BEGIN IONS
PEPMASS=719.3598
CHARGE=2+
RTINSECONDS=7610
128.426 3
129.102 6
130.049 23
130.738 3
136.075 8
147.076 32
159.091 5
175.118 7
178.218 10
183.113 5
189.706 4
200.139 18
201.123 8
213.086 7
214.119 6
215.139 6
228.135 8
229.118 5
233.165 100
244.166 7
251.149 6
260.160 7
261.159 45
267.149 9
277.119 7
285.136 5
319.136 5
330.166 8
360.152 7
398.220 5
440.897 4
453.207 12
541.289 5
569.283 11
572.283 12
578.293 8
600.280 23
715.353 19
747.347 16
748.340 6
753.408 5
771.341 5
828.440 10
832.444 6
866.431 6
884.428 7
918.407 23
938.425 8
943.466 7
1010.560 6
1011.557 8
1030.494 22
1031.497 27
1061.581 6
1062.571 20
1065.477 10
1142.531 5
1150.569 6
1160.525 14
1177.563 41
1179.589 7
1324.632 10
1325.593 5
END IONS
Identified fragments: 147.076 [y1 +Q] | 260.160 [y2 +I] | 578.293 [y5 +FGN] | 715.353 [y6 +H] | 828.440 [y7 +I] | 943.466 [y8 +D] | 1030.494 [y9 +S] | 1177.563 [y10 +F] | 1324.632 [y11 +F] | 261.159 [b2 +IF] | 130.049 [y1-NH3] | 233.165 [a2] | 200.139 [int NI-CO] | 201.123 [int DI-CO] | 228.135 [int NI] | 229.118 [int DI] | 251.149 [int IH] | 285.136 [int HF] | 398.220 [int IHF] | 453.207 [int SDIH] | 1031.497 [y9 isotope]
Match: IFFSDIHFGNIQ
Posterior probability: 99%
Chemical formula: C69H96N16O18
Error: -2.6 ppm
Matched intensity: 55%
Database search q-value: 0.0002
Source protein: Prolow-density lipoprotein receptor-related protein 1 (LRP1, Q07954)
Organism: Homo sapiens
Measured neutral mass: 1436.705 Da
Peptide ends: one end was not made by the enzyme
Order not shown by the fragments: F8-N10

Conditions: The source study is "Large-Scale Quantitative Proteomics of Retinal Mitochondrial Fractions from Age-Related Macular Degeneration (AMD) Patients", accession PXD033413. In terms of species, the sample is from Homo sapiens. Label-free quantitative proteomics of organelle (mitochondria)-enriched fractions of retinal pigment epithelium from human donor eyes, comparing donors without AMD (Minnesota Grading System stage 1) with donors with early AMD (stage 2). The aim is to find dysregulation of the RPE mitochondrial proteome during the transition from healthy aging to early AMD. The sample: material: retinal pigment epithelium, organelle-enriched fraction; clinical group: early AMD (Minnesota Grading System stage 2). Protease used: trypsin. The peptides were measured on Orbitrap Fusion Lumos.